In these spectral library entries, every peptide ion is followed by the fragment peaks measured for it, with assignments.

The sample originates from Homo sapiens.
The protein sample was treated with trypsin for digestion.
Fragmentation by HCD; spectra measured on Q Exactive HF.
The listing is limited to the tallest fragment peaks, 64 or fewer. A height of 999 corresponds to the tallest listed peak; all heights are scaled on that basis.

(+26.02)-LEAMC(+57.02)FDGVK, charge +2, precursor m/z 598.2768
120.08 224 immonium F
127.09 75
128.07 475
129.10 286 y1-H2O
130.07 38
130.09 260 y1-NH3
132.08 32
133.04 241 immonium C(cam)
136.08 113
140.11 30 b1
143.12 37
147.11 403 y1
149.07 46
157.10 34 int(GV)
159.09 32
169.13 30
170.12 29
173.13 62
175.09 42 int(AM-CO)
175.12 102
183.15 27
185.09 33
195.08 31
199.11 127
201.09 36 int(EA)
201.11 26
201.12 63
203.08 27 int(AM)
213.09 76
213.16 47
215.14 31
226.12 41
227.10 112
241.14 33
241.15 999 a2
241.16 33
246.18 27 y2
258.14 39
269.15 538 b2
269.16 31
272.11 53
280.11 118 int(C(+57.02)F-CO)
291.08 28
292.08 78 int(MC(+57.02))
294.18 27
303.20 309 y3
308.11 96 int(C(+57.02)F)
320.12 84 int(FDG)
340.19 357 b3
363.11 90 int(AMC(+57.02))
391.20 27
405.12 27
418.23 138 y4
423.13 147 int(C(+57.02)FD)
471.22 30 b4
480.15 102 int(C(+57.02)FDG)
551.23 62
565.30 144 y5
579.22 27
725.33 213 y6
737.33 66
856.37 122 y7
927.40 199 y8
1179.85 45
Conf.: high, 90%

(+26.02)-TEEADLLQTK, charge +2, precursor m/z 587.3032
127.09 63
128.07 192 b1
129.07 55
129.10 407 y1-H2O
130.06 75
130.09 178 y1-NH3
132.08 63
136.08 78
142.09 65
143.12 48
147.11 282 y1
159.09 157
167.08 109
170.06 72
175.12 258
185.09 495
195.08 64
201.12 51
204.13 55
211.11 53
212.10 77 int(QT-H2O)
213.09 439
229.12 999 a2
230.11 54 int(QT)
230.15 61 y2-H2O
231.10 79 int(EE-CO)
241.08 55 int(EE-H2O)
242.15 117 int(LQ)
248.16 346 y2
257.11 592 b2
257.12 49
259.09 54 int(EE)
285.11 72
288.20 49
298.10 107 int(EAD-H2O)
300.16 193 int(ADL)
314.17 56
316.11 159 int(EAD)
342.13 98
342.20 56 int(DLL)
358.21 205 y3-H2O
359.19 214 y3-NH3
376.22 187 y3
383.19 68
386.15 125 b3
401.20 68
411.19 83
413.24 103 int(ADLL)
429.20 154 a4
457.19 50 b4
488.25 98
489.30 231 y4
510.18 55
542.28 61
572.22 236 b5
585.30 114
602.39 196 y5
717.41 174 y6
788.45 267 y7
795.43 58
899.48 47 y8-H2O
900.48 53 y8-H2O isotope
917.49 157 y8
1179.92 70
Conf.: high, 85%